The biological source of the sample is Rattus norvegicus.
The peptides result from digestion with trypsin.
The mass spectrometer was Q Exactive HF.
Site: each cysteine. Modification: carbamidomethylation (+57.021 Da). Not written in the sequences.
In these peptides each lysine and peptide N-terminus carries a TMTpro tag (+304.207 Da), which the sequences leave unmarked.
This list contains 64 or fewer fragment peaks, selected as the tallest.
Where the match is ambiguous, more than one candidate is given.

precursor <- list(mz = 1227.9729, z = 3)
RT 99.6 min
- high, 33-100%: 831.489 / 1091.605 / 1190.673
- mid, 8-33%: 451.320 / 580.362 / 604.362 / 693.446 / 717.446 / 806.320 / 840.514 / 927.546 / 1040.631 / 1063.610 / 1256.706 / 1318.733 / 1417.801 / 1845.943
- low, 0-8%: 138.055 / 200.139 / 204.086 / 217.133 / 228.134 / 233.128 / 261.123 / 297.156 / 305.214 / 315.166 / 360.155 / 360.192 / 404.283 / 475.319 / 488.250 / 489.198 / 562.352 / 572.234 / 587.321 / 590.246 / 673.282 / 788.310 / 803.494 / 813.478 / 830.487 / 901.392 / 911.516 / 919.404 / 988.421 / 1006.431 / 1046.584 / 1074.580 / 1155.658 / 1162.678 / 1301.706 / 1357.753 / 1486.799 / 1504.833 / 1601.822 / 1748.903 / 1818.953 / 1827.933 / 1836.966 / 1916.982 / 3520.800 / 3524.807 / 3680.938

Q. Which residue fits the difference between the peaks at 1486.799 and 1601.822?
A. The spacing comes out at 115.023. That corresponds to aspartate (D), residue mass 115.027.

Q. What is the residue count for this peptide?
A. 28 residues.

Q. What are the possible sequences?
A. VAELNPYVQVSSSSAPFDETTDLSFLEK
Reliability: high, 99%

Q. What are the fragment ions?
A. 200.139 = internal-LN-CO, 228.134 = internal-LN, 233.128 = internal-PY-CO, 261.123 = internal-PY, 297.156 = internal-QVS-H2O, 305.214 = intact tag, 315.166 = internal-QVS, 360.155 = internal-PFD, 360.192 = internal-PYV, 404.283 = b1, 451.320 = y1, 475.319 = b2, 488.250 = internal-LNPY, 489.198 = internal-PFDE, 562.352 = y2-H2O, 580.362 = y2, 587.321 = internal-PYVQV, 590.246 = internal-PFDET, 604.362 = b3, 693.446 = y3, 717.446 = b4, 803.494 = a5, 813.478 = b5-H2O, 831.489 = b5, 840.514 = y4, 911.516 = b6-NH3, 927.546 = y5, 1040.631 = y6, 1063.610 = a7, 1074.580 = b7-NH3, 1091.605 = b7, 1155.658 = y7, 1162.678 = a8, 1190.673 = b8, 1256.706 = y8, 1301.706 = b9-NH3, 1318.733 = b9, 1357.753 = y9, 1417.801 = b10, 1486.799 = y10, 1504.833 = b11, 1601.822 = y11, 1748.903 = y12, 1818.953 = b15-H2O, 1827.933 = y13-H2O, 1836.966 = b15, 1845.943 = y13, 1916.982 = y14

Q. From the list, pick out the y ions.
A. y1, y2, y3, y4, y5, y6, y7, y8, y9, y10, y11, y12, y13 and y14.

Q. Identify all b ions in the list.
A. b1, b2, b3, b4, b5, b7, b8, b9, b10, b11 and b15.

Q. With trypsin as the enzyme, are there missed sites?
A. It has none.